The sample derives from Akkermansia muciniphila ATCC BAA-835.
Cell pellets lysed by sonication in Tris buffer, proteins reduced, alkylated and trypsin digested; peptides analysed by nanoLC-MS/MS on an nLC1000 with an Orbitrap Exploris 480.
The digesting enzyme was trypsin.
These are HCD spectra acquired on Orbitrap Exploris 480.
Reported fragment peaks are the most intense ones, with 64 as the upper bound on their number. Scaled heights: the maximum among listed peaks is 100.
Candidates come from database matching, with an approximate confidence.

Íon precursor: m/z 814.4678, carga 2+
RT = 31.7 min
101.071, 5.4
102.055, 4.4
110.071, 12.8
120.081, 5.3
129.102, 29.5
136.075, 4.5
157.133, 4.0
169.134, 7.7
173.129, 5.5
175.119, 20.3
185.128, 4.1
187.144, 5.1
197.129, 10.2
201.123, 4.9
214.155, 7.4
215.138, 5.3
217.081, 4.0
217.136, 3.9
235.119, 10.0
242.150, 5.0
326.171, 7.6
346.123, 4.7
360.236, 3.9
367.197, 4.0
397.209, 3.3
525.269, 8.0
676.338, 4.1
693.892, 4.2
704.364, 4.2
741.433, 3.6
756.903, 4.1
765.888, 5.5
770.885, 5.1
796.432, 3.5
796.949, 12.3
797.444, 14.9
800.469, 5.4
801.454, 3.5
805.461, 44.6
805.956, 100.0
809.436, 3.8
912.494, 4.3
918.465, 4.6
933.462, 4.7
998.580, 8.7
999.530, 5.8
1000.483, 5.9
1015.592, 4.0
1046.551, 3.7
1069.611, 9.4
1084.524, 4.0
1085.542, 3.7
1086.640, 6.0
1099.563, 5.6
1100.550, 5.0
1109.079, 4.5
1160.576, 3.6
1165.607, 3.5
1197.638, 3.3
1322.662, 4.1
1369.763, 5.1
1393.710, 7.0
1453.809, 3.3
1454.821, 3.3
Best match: QLSNVAGSLLNLSRR (confidence 90%)
Modified residues: none
Theoretical neutral mass: 1626.9166 Da
Share of listed intensity explained: 48%
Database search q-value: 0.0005
Peak labels: y1 = 175.119, y9 = 1015.592, y10 = 1086.640, y13^2 = 693.892, b2 = 242.150, b14 = 1453.809, y6-NH3 = 741.433, y9-NH3 = 998.580, y10-NH3 = 1069.611, y13-NH3 = 1369.763, b5-NH3 = 525.269, a1 = 101.071, a2 = 214.155, prec-H2O^2 = 805.461, prec-NH3^2 = 805.956, internal LS-CO = 173.129, internal LS = 201.123, b14 iso1 = 1454.821